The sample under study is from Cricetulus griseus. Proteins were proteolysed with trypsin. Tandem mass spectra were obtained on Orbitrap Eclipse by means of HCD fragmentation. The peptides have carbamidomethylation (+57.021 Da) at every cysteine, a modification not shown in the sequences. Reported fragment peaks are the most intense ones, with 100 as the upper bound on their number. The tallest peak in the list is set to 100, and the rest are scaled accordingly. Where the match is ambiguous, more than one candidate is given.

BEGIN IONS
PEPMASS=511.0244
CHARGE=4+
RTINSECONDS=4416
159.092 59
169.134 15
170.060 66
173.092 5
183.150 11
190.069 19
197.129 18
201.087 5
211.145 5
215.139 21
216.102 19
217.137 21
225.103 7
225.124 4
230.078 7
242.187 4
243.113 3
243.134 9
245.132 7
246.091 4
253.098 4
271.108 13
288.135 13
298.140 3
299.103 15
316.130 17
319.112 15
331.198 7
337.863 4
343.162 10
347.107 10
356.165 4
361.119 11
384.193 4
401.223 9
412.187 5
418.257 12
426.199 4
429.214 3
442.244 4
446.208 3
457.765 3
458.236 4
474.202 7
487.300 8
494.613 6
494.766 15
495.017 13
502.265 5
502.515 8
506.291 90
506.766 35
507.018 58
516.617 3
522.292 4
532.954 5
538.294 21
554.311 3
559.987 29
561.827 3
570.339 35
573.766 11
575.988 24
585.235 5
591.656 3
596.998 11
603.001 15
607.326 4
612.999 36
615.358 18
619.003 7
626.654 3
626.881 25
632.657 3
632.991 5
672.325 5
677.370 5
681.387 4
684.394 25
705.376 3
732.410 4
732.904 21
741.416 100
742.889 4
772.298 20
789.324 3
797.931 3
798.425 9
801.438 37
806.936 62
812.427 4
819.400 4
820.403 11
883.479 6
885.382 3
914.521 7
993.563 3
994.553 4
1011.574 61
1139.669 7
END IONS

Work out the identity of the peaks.
741.42 -> y12²⁺, 506.29 -> y8²⁺, 806.94 -> y13²⁺, 1011.57 -> y8, 159.09 -> imm. W, 507.02 -> precursor-NH3⁴⁺ isotope, 801.44 -> y6, 506.77 -> precursor-NH3⁴⁺, 570.34 -> y9²⁺, 626.88 -> y10²⁺, 684.39 -> y11²⁺, 575.99 -> y14³⁺, 215.14 -> EL-CO internal, 217.14 -> LM-CO internal, 538.29 -> y13³⁺, 732.90 -> y12-NH3²⁺, 772.30 -> b6-NH3, 615.36 -> y5, 316.13 -> b2, 288.14 -> a2, 418.26 -> y10³⁺, 183.15 -> PI-CO internal, 361.12 -> MND internal, 343.16 -> NDI internal, 243.13 -> EL internal, 798.43 -> y13-NH3²⁺, 401.22 -> y6²⁺, 487.30 -> y4, 474.20 -> LMND internal, 914.52 -> y7, 230.08 -> ND internal, 1139.67 -> y9, 331.20 -> y3, 619.00 -> y15³⁺, 245.13 -> LM internal, 494.61 -> y12³⁺, 211.15 -> PI internal, 681.39 -> PIWQR internal, 337.86 -> y8³⁺, 994.55 -> y8-NH3, 242.19 -> IK internal, 246.09 -> MN internal, 225.12 -> EL-H2O internal, 732.41 -> y12-H2O²⁺, 885.38 -> b7-NH3, 457.77 -> y7²⁺, 789.32 -> b6, 429.21 -> b3, 993.56 -> y8-H2O, 561.83 -> y9-NH3²⁺, 797.93 -> y13-H2O²⁺

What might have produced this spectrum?
WELMNDIKPIWQRPSK (99%)

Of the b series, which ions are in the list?
b2, b3 and b6.

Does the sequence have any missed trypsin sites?
None present.

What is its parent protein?
Endoplasmin (Hsp90b1, G3HQM6), residues 333 to 348.

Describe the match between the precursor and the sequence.
The m/z should be 511.0227 in theory, so the error is +3.4 ppm.